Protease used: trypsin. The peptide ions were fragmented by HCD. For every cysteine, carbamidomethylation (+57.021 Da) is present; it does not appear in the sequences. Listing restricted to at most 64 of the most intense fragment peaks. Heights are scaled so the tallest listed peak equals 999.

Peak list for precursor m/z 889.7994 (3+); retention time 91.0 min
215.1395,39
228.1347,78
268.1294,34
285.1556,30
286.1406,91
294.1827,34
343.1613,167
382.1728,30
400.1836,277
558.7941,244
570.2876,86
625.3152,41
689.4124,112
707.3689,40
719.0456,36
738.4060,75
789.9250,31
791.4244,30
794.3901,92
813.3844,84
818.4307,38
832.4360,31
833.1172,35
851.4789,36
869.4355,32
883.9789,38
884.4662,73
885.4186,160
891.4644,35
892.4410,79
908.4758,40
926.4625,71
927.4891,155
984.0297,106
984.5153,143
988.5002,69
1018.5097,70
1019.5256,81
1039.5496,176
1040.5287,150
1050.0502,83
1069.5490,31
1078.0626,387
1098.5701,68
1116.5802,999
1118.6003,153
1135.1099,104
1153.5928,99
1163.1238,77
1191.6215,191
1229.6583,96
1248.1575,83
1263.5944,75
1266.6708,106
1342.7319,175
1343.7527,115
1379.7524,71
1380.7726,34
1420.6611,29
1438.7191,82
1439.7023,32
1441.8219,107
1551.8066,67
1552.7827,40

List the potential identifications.
(+43.01)-ELGGLGMLSMGHVLIPQSDLRWSK
Match confidence: confident, 99%
Close rivals: none found

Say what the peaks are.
{"internal LGG": 228.1347, "b2-18": 268.1294, "internal GGLG": 285.1556, "b2": 286.1406, "b3": 343.1613, "b4-18": 382.1728, "b4": 400.1836, "y9(2+)": 558.7941, "b6": 570.2876, "y5": 689.4124, "y15(2+)": 883.9789, "y7": 891.4644, "y16(2+)": 927.4891, "y17(2+)": 984.0297, "y8": 1019.5256, "y19-17(2+)": 1069.5490, "y19(2+)": 1078.0626, "y9-18": 1098.5701, "y9": 1116.5802, "y21(2+)": 1163.1238, "y22(2+)": 1191.6215, "y10": 1229.6583, "y23(2+)": 1248.1575, "y11": 1342.7319, "b14": 1438.7191, "y12": 1441.8219, "b15": 1551.8066}

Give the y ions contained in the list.
y5, y7, y8, y9, y10, y11, y12, y15, y16, y17, y19, y21, y22 and y23.

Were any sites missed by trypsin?
The sequence shows 1: after R21.

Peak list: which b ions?
b2, b3, b4, b6, b14 and b15.